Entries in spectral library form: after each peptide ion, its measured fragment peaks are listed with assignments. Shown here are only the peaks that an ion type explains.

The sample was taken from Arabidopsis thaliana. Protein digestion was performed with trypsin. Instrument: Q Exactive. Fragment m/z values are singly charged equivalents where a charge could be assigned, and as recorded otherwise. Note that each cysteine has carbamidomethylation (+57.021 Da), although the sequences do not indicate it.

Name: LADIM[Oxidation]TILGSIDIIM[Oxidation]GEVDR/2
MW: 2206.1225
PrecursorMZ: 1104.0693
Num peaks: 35
175.118 379 y1
183.114 43 internal SI-H2O
197.129 97 internal TI-H2O
201.124 178 internal SI
215.140 84 internal TI
229.118 43 internal DI
249.088 71 internal M[Oxidation]T
300.155 271 b3
344.164 122 internal IM[Oxidation]T-H2O
362.174 111 internal IM[Oxidation]T
376.155 92 internal DIM[Oxidation]
413.239 44 b4
447.189 112 internal ADIM[Oxidation]
575.274 128 y5
643.313 279 b6-H2O
661.318 132 b6
722.315 81 y6
756.393 155 b7-H2O
765.398 53 y14-NH3++
771.399 112 y7-CH4SO
774.404 173 b7
835.391 134 y7
884.487 67 y8-CH4SO
948.477 81 y8
999.512 53 y9-CH4SO
1063.507 205 y9
1176.598 126 y10
1256.648 558 y12-CH4SO
1263.628 176 y11
1302.623 52 y12-H2O
1320.644 973 y12
1369.720 467 y13-CH4SO
1433.726 999 y13
1546.812 98 y14
1647.840 99 y15
Reliability: confident, 99%